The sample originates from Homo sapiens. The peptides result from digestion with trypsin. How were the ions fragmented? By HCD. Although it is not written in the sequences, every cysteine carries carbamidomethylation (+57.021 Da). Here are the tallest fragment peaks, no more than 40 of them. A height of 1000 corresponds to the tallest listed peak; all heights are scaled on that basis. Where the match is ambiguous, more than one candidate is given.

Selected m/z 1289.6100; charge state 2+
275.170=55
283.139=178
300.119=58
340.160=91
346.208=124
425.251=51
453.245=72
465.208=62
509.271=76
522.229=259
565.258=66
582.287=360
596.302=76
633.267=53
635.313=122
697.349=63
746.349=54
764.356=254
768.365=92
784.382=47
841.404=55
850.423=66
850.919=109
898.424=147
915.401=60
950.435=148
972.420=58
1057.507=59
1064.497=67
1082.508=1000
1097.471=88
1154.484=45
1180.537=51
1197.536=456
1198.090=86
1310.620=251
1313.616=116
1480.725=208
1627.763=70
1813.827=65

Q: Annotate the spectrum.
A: {"y2 +QK": 275.170, "y3 +A": 346.208, "y4 +Y": 509.271, "y5 +S": 596.302, "y6 +T": 697.349, "y7 +S": 784.382, "y8 +G": 841.404, "y9 +G": 898.424, "y11 +PS": 1082.508, "y12 +N(+0.98)": 1197.536, "y13 +I": 1310.620, "y15 +GI": 1480.725, "y11-18": 1064.497, "b5-17": 465.208, "b6-17": 522.229, "b7-17": 635.313, "b8-17": 764.356, "b9-17": 950.435, "int. PGQ": 283.139, "int. N(+0.98)PS": 300.119, "int. PGQG": 340.160, "int. PGQGL": 453.245, "int. PGQGLE": 582.287}

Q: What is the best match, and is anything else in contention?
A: QAPGQGLEWMGIIN(+0.98)PSGGSTSYAQK (very high)

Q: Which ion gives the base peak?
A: m/z 1082.508 = y11; the last 11 residues (PSGGSTSYAQK), charge 1+.

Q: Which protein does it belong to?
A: Immunoglobulin heavy variable 1-46 (IGHV1-46, P01743), residues 58 to 82.